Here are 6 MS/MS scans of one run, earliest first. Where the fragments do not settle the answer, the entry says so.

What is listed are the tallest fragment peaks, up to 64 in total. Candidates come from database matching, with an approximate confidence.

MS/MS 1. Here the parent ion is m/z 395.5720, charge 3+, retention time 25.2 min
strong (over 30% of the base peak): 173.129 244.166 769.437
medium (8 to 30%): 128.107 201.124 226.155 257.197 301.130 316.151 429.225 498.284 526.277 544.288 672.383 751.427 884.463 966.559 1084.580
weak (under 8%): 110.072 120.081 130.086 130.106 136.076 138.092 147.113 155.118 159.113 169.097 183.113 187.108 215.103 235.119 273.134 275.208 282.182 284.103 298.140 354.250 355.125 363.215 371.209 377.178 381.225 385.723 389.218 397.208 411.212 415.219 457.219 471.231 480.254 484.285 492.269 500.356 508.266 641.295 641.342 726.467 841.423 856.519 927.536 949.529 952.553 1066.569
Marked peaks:
147.11  y1 +K
275.21  y2 +K
500.36  y4 +PK
856.52  y7 +NEI
201.12  b2 +SI
130.09  y1-NH3
257.20  y2-H2O
484.29  y8-NH3(2+)
183.11  b2-H2O
173.13  a2
354.25  PKK internal
Possible identities:
1) SIQNEIPKKK (prob. 85%)
2) something else (prob. 15%)
Precursor mass error: +1.4 ppm; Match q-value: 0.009; Protein match: Protein FAM76A (FAM76A, Q8TAV0); Observed mass: 1183.694 Da
Likely interfering peptide: VTVDPKYHPK [z=3] - y2 244.17, y3 381.23, b4 415.22, y4 544.29, y5 672.38, y6 769.44, y7 884.46, y9 1084.58

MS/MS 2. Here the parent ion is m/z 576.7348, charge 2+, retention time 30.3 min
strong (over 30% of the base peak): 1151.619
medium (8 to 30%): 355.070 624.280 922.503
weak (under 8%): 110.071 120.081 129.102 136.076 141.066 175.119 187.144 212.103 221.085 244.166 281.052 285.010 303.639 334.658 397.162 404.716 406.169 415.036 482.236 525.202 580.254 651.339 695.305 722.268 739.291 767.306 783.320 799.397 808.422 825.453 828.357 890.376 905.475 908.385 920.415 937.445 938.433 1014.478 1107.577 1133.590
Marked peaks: no ion series assigned
Possible identities: none found
Observed mass: 1151.455 Da

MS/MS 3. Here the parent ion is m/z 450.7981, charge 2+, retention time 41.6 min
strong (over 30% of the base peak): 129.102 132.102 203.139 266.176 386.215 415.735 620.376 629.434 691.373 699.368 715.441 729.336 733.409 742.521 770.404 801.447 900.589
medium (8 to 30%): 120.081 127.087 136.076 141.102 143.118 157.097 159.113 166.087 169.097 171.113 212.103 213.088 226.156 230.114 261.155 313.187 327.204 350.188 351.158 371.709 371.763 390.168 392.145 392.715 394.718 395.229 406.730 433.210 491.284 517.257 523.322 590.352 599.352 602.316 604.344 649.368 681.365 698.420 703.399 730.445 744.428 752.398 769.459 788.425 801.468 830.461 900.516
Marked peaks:
132.10  y1 +L
203.14  y2 +A
629.43  y6
742.52  y7 +L
371.76  y7(2+)
900.59  parent
Possible identities:
1) ASLGIKKAL (prob. 45%)
2) something else (prob. 55%)
Observed mass: 899.582 Da

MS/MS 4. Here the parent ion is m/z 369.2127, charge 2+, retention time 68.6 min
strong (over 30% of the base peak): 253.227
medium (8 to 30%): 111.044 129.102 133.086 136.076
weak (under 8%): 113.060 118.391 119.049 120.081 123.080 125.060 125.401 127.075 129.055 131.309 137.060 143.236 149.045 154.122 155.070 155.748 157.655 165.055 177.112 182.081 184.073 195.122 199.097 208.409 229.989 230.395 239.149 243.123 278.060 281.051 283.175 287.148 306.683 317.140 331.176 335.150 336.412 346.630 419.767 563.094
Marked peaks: no ion series assigned
Possible identities: no reliable match
Observed mass: 736.411 Da

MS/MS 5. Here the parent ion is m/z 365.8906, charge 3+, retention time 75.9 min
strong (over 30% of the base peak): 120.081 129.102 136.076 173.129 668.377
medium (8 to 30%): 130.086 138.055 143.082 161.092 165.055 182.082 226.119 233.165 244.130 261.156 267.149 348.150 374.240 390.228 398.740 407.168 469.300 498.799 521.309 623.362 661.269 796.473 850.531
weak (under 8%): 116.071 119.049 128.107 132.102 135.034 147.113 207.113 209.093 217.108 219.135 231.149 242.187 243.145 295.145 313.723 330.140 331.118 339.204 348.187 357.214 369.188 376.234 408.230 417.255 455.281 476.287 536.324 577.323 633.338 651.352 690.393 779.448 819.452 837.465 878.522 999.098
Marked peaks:
147.11  y1 +K
374.24  y3 +IN
521.31  y4 +F
261.16  b2 +FI
348.19  b3 +S
129.10  y1-H2O
130.09  y1-NH3
244.13  y2-NH3
357.21  y3-NH3
243.15  b2-H2O
233.17  a2
120.08  immonium F
Possible identities:
1) FISVKFINK (prob. 95%)
Precursor mass error: +1.1 ppm; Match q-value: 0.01; Protein match: Caytaxin (ATCAY, Q86WG3); Observed mass: 1094.650 Da

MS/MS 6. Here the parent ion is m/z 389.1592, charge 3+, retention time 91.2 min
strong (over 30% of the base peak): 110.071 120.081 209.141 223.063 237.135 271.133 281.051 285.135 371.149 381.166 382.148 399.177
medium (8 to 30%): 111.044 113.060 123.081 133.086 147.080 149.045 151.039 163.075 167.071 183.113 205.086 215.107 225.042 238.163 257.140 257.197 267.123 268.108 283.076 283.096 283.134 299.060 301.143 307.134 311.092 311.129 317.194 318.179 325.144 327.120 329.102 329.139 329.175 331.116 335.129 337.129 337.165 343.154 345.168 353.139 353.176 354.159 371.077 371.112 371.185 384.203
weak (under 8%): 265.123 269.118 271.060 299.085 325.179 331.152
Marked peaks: no ion series assigned
Possible identities: none found
Observed mass: 1164.456 Da

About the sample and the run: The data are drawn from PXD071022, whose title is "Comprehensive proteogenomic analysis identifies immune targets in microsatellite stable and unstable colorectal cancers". The sample was prepared from Homo sapiens. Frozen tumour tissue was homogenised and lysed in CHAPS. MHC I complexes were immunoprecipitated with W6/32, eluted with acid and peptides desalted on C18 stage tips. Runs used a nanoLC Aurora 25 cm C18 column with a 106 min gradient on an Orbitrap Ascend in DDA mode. Experimental condition: material: primary tumor tissue (colon); clinical group: colorectal adenocarcinoma; extract: HLA class I peptides (W6/32 immunoprecipitation). The peptides under study were measured in the absence of a protease digestion step. Instrument = Orbitrap Ascend.